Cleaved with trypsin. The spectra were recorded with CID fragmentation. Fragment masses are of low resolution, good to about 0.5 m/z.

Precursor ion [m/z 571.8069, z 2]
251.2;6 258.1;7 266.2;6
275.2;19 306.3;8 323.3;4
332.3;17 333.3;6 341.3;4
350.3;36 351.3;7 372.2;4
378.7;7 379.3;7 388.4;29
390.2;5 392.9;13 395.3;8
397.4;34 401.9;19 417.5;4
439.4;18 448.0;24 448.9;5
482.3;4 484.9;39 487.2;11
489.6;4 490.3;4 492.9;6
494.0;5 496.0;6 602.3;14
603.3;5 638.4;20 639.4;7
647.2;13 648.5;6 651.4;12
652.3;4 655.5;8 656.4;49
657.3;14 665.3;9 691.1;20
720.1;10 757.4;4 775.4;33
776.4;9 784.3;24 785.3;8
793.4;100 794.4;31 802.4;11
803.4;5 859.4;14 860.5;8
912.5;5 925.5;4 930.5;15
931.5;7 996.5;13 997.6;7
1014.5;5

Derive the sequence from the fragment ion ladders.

Charge 2+ and m/z 571.8069 put the neutral mass of the precursor at 1141.599 Da.

y series from the C-terminal end, starting value H2O + H+ (19.018):
y? 341.3: +322.3 = residues not identified by this step
y? 656.4: +315.1 = maybe E + W; order not shown
y? 793.4: +137.0 = H
y? 930.5: +137.1 = H
Step from the final y ion to the whole peptide (MH+): 212.1 = maybe D + P, or L/I + V; order not shown

For the b series, read from the N-terminus and start from a proton (1.007):
b? 350.3: +349.3 = maybe W + Y; order not shown
b? 487.2: +136.9 = H
b? 602.3: +115.1 = D
b? 802.4: +200.1 = maybe A + E, or L/I + S, or T + V; order not shown
b? 859.4: +57.0 = G
b? 996.5: +137.1 = H
From the last b ion to the whole peptide (MH+, less water): 128.1 = K/Q

Sequence with mass gaps: (212.1 Da)HHD(200.1 Da)GH(K/Q).

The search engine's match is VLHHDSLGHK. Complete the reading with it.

Gap 212.1 -> VL (212.152)
Gap 200.1 -> SL (200.116)
The whole peptide comes to 1141.599 Da, against 1141.599 measured.

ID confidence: 0.99
Fragment assignments: 266.2 = y2-18 | 323.3 = y3-18 | 332.3 = b3-18 | 341.3 = y3 | 350.3 = b3 | 351.3 = b3+i | 388.4 = y7-18^2 | 397.4 = y7^2 | 401.9 = b7^2 | 487.2 = b4 | 602.3 = b5 | 603.3 = b5+i | 638.4 = y6-18 | 656.4 = y6 | 657.3 = y6+i | 793.4 = y7 | 794.4 = y7+i | 802.4 = b7 | 803.4 = b7+i | 859.4 = b8 | 860.5 = b8+i | 912.5 = y8-18 | 930.5 = y8 | 931.5 = y8+i | 996.5 = b9 | 997.6 = b9+i